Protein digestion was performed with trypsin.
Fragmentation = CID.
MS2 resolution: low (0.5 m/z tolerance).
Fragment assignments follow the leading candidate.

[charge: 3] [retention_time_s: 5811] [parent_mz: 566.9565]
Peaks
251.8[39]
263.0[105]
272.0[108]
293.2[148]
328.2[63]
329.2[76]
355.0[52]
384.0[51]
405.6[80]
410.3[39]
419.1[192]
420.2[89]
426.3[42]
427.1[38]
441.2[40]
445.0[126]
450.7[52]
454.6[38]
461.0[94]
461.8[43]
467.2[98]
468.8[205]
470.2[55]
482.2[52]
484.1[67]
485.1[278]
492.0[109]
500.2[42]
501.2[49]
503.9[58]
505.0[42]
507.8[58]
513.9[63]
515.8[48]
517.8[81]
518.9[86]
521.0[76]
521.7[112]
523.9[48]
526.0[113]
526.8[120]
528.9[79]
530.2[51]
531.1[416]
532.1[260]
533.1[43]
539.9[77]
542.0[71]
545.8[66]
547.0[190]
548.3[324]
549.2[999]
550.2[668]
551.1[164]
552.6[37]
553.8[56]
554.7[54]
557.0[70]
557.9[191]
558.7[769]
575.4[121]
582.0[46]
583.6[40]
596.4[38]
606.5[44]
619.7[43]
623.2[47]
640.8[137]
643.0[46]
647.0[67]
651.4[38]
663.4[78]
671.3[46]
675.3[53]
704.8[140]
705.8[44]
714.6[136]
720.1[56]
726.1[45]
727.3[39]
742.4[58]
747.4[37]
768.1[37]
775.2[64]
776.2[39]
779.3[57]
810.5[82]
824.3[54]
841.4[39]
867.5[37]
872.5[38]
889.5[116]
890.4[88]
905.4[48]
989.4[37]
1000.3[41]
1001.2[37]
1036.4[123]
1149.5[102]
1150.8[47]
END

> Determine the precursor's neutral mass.
1697.848 Da, the result of (m/z minus 1.00728) times 3.

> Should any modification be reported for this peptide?
None.

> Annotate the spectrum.
272.0 y2+
419.1 y3+
405.6 y6++
470.2 y7++
526.8 y8++
619.7 y10++
445.0 b8++
1036.4 b9+
518.9 b9++
1149.5 b10+
640.8 b11++
714.6 b12++
517.8 y8-H2O++
461.0 b4+ or y7-H2O++
575.4 b10++ or y9-H2O++

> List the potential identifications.
1. FVDVADLEFLMFPR, 99%

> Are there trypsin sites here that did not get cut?
No, none.

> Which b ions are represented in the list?
b8, b9, b10, b11 and b12.